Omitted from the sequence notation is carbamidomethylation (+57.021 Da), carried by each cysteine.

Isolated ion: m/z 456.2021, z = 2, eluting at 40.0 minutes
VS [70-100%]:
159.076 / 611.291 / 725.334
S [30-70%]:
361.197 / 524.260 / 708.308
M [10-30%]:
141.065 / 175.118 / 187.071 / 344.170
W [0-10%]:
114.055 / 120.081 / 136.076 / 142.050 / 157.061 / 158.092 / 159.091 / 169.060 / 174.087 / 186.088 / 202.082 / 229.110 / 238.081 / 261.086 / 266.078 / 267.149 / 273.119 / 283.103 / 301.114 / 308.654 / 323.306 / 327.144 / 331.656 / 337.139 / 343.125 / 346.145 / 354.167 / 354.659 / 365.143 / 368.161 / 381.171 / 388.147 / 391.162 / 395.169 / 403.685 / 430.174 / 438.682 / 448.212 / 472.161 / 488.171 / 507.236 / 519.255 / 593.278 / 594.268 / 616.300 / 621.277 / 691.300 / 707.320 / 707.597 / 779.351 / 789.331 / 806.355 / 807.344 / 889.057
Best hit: DANSYWR, 99%
PTMs: none
Molecular formula: C40H54N12O13
Bond coverage: 5 of 6
Source protein: Stromal cell-derived factor 2-like protein 1 (SDF2L1, Q9HCN8)
Taxon: Homo sapiens
Measured neutral mass: 910.390 Da
Order not shown by the fragments: D1-A2
Interpreted peaks: [(725.334, "y5"), (159.076, "a2"), (611.291, "y4"), (708.308, "y5-NH3"), (524.260, "y3"), (361.197, "y2"), (187.071, "b2"), (175.118, "y1"), (344.170, "y2-NH3"), (707.320, "y5-H2O"), (301.114, "b3"), (354.659, "y5-NH3++"), (354.167, "y5-H2O++"), (202.082, "internal NS"), (159.091, "W immonium"), (779.351, "y6-NH3"), (158.092, "y1-NH3"), (186.088, "internal AN"), (136.076, "Y immonium"), (593.278, "y4-H2O"), (365.143, "internal NSY"), (283.103, "b3-H2O"), (174.087, "internal NS-CO"), (507.236, "y3-NH3"), (594.268, "y4-NH3"), (273.119, "a3"), (388.147, "b4"), (169.060, "b2-H2O")]

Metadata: The origin of the sample is Homo sapiens. Fragment ions were generated by HCD.